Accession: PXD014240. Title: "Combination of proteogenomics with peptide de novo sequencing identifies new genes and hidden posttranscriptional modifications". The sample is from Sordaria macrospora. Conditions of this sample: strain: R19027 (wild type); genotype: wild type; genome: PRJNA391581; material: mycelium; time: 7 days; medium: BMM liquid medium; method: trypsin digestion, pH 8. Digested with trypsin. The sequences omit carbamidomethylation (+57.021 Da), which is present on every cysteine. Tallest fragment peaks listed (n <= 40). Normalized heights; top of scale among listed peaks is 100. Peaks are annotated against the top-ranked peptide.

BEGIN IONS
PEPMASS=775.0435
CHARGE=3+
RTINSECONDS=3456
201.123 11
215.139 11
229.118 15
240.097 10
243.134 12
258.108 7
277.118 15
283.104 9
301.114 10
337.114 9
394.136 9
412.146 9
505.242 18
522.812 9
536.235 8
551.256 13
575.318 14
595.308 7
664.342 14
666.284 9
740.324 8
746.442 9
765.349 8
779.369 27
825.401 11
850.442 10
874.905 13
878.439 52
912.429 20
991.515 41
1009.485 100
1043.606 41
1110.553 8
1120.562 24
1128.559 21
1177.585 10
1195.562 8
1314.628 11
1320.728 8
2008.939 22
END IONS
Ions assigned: y5 = 595.308, y7 +TE = 825.401, y8 +S = 912.429, y9 +P = 1009.485, y9²⁺ = 505.242, y10 +W = 1195.562, y15²⁺ = 874.905, y17 +IF = 2008.939, b5 = 575.318, b10 = 1128.559, b11 +W = 1314.628, b10-H2O = 1110.553, internal PPEETW = 740.324
Proposed peptide: GKEIFPPEETWPSTEGYEVK, 90%
Chemical formula: C107H155N23O35
Monoisotopic mass: 2322.1056 Da
Intensity explained: 39%
Cleavages seen: 7 of 19
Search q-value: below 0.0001
Protein match: GA4 desaturase (SMACR_01528, A0A8S8ZZE0)
Location: 266-285
Organism: Sordaria macrospora
Measured neutral mass: 2322.109 Da
Residues the ladder does not order: G1-E3, I4-F5, P6-T10, T14-E15, G16-K20